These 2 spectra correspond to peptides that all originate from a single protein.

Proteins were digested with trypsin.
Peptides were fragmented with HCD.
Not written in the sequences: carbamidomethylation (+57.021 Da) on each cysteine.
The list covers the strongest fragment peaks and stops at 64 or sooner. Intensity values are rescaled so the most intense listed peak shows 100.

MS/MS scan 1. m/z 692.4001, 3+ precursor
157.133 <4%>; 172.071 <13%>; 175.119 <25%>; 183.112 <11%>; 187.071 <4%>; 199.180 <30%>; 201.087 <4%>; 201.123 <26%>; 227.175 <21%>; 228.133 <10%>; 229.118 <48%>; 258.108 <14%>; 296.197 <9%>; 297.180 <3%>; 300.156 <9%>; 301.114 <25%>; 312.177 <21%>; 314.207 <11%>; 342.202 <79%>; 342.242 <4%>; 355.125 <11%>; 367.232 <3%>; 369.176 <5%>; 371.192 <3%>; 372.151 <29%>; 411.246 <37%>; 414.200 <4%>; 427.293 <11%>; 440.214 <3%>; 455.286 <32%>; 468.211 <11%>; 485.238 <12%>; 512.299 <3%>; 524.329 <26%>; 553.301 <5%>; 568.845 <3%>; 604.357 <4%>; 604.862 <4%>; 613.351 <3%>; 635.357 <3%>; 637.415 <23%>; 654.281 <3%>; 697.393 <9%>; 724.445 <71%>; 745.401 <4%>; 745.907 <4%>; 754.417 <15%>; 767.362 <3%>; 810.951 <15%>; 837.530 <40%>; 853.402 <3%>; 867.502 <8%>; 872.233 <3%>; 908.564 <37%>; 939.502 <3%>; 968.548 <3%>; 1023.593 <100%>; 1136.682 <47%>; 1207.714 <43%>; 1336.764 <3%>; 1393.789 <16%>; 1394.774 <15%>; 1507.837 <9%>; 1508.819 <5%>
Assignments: 175.119 = y_1+ +R; 312.177 = y_2+ +H; 411.246 = y_3+ +V; 524.329 = y_4+ +I; 637.415 = y_5+ +L; 724.445 = y_6+ +S; 837.530 = y_7+ +L; 908.564 = y_8+ +A; 1023.593 = y_9+ +D; 512.299 = y_9++; 1136.682 = y_10+ +I; 568.845 = y_10++; 1207.714 = y_11+ +A; 604.357 = y_11++; 1336.764 = y_12+ +E; 1393.789 = y_13+ +G; 697.393 = y_13++; 1507.837 = y_14+ +N; 754.417 = y_14++; 810.951 = y_15++ +I; 867.502 = y_16++ +L; 229.118 = b_2+ +LD; 342.202 = b_3+ +I; 455.286 = b_4+ +L; 939.502 = b_9+; 745.401 = y_14-H2O++; 745.907 = y_14-NH3++; 201.123 = a_2+; 314.207 = a_3+; 427.293 = a_4+; 172.071 = internal-NG; 187.071 = internal-GE; 199.180 = internal-IL-CO; 201.087 = internal-EA; 227.175 = internal-IL; 228.133 = internal-IN; 258.108 = internal-GEA; 300.156 = internal-AID; 301.114 = internal-NGE; 371.192 = internal-GEAI; 372.151 = internal-NGEA; 414.200 = internal-INGE; 604.862 = y_11++ M+1
Peptide: LDILINGEAIDALSLIVHR [0.99]

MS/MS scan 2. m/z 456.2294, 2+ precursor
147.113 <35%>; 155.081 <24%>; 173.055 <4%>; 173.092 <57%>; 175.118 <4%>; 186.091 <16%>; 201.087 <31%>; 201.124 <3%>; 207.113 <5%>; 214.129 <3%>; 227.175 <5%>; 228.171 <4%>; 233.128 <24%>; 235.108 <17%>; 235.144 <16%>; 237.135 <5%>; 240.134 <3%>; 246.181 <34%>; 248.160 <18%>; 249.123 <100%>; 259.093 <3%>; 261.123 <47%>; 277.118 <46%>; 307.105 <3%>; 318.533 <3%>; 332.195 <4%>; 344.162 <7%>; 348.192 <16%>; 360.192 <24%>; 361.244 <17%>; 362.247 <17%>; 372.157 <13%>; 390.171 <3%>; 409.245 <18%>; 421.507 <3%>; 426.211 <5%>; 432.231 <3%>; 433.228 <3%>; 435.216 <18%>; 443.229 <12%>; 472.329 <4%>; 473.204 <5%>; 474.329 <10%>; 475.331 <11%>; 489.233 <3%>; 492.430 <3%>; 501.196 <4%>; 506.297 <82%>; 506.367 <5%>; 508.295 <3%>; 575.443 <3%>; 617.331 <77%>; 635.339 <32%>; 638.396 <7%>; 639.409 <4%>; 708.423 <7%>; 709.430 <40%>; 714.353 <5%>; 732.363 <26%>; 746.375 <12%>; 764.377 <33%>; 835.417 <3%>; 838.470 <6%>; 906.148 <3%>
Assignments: 147.113 = y_1+ +K; 246.181 = y_2+ +V; 409.245 = y_3+ +Y; 506.297 = y_4+ +P; 635.339 = y_5+ +E; 764.377 = y_6+ +E; 277.118 = b_2+ +FE; 228.171 = y_2-H2O+; 617.331 = y_5-H2O+; 746.375 = y_6-H2O+; 249.123 = a_2+; 233.128 = internal-PY-CO; 259.093 = internal-EE; 261.123 = internal-PY; 360.192 = internal-PYV; 489.233 = internal-EPYV
Peptide: FEEPYVK [0.99]

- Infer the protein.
  Elongation factor 4 (lepA, P60930, Bdellovibrio bacteriovorus).

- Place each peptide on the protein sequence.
  FEEPYVK (401-407), LDILINGEAIDALSLIVHR (486-504).

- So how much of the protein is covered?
  4%, that is 26 of 599 residues.